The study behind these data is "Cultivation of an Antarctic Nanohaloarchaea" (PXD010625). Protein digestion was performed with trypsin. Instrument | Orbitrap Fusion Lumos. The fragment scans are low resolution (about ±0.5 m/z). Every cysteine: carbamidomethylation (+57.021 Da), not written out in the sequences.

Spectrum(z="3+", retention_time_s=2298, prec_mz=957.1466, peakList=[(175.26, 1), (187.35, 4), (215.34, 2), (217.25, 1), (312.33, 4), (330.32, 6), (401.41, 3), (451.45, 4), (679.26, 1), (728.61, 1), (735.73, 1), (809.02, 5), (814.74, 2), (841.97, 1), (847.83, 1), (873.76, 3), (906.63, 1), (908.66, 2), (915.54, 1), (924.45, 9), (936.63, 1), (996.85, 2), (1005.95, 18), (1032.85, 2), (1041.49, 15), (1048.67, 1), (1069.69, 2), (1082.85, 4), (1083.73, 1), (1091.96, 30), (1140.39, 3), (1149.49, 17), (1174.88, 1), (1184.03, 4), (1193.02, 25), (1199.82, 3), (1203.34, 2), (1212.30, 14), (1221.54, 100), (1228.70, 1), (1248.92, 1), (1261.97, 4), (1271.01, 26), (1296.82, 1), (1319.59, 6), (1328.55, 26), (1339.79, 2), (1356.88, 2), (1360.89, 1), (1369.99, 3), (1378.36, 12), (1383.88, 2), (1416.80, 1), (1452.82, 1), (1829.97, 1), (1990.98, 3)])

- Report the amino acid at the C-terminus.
  The residue is arginine (R).

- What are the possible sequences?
  1. ITDVGSDTAYTEFIKYELTRDYLR	confident, 99%

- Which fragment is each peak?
  451.45	y_3
1356.88	y_10
809.02	y_12 2+
873.76	y_13 2+
924.45	y_14 2+
1005.95	y_15 2+
1041.49	y_16 2+
1091.96	y_17 2+
1149.49	y_18 2+
1193.02	y_19 2+
1221.54	y_20 2+
1271.01	y_21 2+
1328.55	y_22 2+
1378.36	y_23 2+
330.32	b_3
1082.85	y_17-H2O 2+
1212.30	y_20-H2O 2+
312.33	b_3-H2O
187.35	a_2

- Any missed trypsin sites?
  2 in total, after K15 and R20.

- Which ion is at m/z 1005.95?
  At m/z 1005.95: y_15 2+, corresponding to the last 15 residues (YTEFIKYELTRDYLR), charge 2+.